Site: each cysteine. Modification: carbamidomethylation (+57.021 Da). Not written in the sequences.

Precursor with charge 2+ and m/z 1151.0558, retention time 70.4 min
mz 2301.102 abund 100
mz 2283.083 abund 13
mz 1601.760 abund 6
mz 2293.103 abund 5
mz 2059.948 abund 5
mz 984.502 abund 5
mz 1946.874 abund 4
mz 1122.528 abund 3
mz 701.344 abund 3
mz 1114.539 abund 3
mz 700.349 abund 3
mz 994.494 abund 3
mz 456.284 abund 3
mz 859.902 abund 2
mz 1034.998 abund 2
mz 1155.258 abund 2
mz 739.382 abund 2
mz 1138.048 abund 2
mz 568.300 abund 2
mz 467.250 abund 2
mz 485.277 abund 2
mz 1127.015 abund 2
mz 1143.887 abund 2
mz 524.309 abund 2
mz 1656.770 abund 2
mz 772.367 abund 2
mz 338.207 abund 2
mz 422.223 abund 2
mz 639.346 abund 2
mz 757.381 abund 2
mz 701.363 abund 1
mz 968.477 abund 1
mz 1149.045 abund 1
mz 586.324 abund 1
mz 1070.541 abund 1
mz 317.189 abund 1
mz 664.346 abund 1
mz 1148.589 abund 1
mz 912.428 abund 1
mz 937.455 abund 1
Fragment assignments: [(338.21, "b3-17"), (467.25, "b4-17"), (524.31, "y4"), (568.30, "b5-17"), (700.35, "b6"), (912.43, "b8"), (1114.54, "y10"), (1601.76, "y14"), (1946.87, "y17"), (2059.95, "y18"), (2301.10, "precursor")]
Candidate: QIIETDPDFQGGFNTNLTYK
Reliability: 90%
Could also be: none in contention
Modified residues: none | Formula: C103H153N25O35 | Error: +0.4 ppm | Matched intensity: 64% | Bonds covered: 6 of 19 | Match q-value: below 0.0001 | Neutral mass: 2300.097 Da | Residues whose order the peaks leave open: Q1-I2, E4-D6, P7-D8, F9-Q10, G11-N16, L17-K20

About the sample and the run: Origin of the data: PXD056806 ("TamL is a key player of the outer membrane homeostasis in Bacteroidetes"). The analysed material came from Flavobacterium johnsoniae. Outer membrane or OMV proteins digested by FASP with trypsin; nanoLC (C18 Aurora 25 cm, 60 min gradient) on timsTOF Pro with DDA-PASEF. The protein sample was treated with trypsin for digestion. Instrument used: timsTOF Pro.